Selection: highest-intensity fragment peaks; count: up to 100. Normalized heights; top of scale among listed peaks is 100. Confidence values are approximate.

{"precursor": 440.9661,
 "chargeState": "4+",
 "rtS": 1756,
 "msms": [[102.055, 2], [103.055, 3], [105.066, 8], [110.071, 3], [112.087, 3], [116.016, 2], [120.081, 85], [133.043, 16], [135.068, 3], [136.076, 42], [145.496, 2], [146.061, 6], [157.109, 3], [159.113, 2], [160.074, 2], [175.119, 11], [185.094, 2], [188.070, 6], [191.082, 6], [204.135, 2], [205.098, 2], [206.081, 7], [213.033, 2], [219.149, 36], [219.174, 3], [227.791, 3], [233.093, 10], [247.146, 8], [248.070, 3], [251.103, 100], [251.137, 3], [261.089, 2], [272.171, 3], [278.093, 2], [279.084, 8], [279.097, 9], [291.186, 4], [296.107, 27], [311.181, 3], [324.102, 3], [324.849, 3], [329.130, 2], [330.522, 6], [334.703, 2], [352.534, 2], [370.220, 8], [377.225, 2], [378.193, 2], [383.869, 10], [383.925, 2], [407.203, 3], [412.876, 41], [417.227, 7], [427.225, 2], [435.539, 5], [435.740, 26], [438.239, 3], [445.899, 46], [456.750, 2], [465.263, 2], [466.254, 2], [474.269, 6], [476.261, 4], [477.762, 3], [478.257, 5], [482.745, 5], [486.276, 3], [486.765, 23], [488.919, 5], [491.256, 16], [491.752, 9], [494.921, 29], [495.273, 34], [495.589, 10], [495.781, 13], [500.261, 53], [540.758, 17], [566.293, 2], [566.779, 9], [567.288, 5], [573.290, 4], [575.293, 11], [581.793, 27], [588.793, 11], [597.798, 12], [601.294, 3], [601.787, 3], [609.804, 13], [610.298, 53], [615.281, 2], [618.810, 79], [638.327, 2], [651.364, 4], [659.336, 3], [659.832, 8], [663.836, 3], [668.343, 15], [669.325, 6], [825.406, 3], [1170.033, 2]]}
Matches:
- DYFVSC(cam)PGRGHGRPR [very likely, 95%]
Modifications: carbamidomethylation on C6
Precursor error: +1.6 ppm
Share of listed intensity explained: 62%
Bond coverage: 7 of 14
Neutral mass: 1759.835 Da
Order taken from the database: D1-Y2, P7-R13
Ion assignments: 110.071 -> immonium H; 112.087 -> immonium R-17; 120.081 -> immonium F; 133.043 -> immonium C(cam); 136.076 -> immonium Y; 157.109 -> y1-18; 175.119 -> y1; 219.149 -> int(FV-28); 247.146 -> int(FV); 248.070 -> int(SC(cam)); 251.103 -> a2; 261.089 -> b2-18; 272.171 -> y2; 279.097 -> b2; 311.181 -> int(PGR); 330.522 -> y9^3; 383.869 -> y10^3; 412.876 -> y11^3; 438.239 -> y8-17^2; 445.899 -> y12^3; 486.765 -> y9-17^2; 494.921 -> y13^3; 495.273 -> y9^2; 566.779 -> y10-17^2; 575.293 -> y10^2; 609.804 -> y11-18^2; 610.298 -> y11-17^2; 618.810 -> y11^2; 659.336 -> y12-18^2; 659.832 -> y12-17^2; 668.343 -> y12^2

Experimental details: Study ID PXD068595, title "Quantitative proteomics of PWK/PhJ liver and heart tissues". Sample organism: Mus musculus. Recorded for this sample: strain: PWK/PhJ; material: heart. Proteolysis: trypsin. Tandem mass spectra were obtained on Orbitrap Exploris 480 by means of HCD fragmentation.